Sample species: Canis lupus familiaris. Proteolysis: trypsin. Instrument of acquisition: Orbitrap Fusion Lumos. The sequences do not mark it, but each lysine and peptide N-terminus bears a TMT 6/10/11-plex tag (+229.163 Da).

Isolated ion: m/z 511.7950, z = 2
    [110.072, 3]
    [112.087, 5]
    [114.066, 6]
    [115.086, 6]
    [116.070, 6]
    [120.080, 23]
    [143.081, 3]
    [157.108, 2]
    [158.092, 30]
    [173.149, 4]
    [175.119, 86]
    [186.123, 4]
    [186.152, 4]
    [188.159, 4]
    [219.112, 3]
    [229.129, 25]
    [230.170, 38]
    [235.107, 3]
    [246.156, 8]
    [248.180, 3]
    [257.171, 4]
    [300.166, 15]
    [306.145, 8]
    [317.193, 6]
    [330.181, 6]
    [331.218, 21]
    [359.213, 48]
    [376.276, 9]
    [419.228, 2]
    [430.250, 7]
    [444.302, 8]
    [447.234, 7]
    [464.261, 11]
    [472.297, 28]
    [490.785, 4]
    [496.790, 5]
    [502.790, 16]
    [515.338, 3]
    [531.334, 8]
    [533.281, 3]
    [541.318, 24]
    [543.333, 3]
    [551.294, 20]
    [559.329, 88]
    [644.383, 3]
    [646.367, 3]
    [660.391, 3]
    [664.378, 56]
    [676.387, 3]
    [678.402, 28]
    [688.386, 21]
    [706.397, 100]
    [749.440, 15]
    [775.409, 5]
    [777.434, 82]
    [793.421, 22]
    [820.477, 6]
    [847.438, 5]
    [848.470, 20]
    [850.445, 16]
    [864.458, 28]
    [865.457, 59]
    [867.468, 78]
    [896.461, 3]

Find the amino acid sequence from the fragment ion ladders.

The precursor, m/z 511.7950 with charge state 2+, has neutral mass 1021.575 Da.

Reading from the C-terminal end, the y series starts at water plus a proton (19.018):
y1 175.119: +156.101 = R
y2 246.156: +71.037 = A
y3 317.193: +71.037 = A
y4 464.261: +147.068 = F
y5 551.294: +87.033 = S
y6 664.378: +113.084 = L/I
What is left from the last y ion to MH+: 358.20 = E with the terminal +229.16

b ions read from the N-terminal end; the starting point is a proton (1.007):
b1 359.213: +358.206 = E with the terminal +229.16
b2 472.297: +113.084 = L/I
b3 559.329: +87.032 = S
b4 706.397: +147.068 = F
b5 777.434: +71.037 = A
b6 848.470: +71.036 = A
Beyond the last b ion, up to the whole peptide (MH+, less water): 156.10 = R

The peptide that matches is ELSFAAR, with a calculated mass of 1021.576 Da. The mass differences alone cannot distinguish L from I.

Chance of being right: 0.99
Ions assigned:
  112.087 immonium R-NH3
  115.086 int. AA-CO
  120.080 immonium F
  143.081 int. AA
  157.108 y1-H2O
  158.092 y1-NH3
  175.119 y1
  219.112 int. FA
  229.129 y2-NH3
  230.170 intact tag
  235.107 int. SF
  246.156 y2
  300.166 y3-NH3
  306.145 int. SFA
  317.193 y3
  331.218 a1
  359.213 b1
  419.228 int. LSFA
  444.302 a2
  447.234 y4-NH3
  464.261 y4
  472.297 b2
  502.790 p-H2O++
  531.334 a3
  533.281 y5-H2O
  541.318 b3-H2O
  551.294 y5
  559.329 b3
  646.367 y6-H2O
  664.378 y6
  678.402 a4
  688.386 b4-H2O
  706.397 b4
  749.440 a5
  777.434 b5
  820.477 a6
  848.470 b6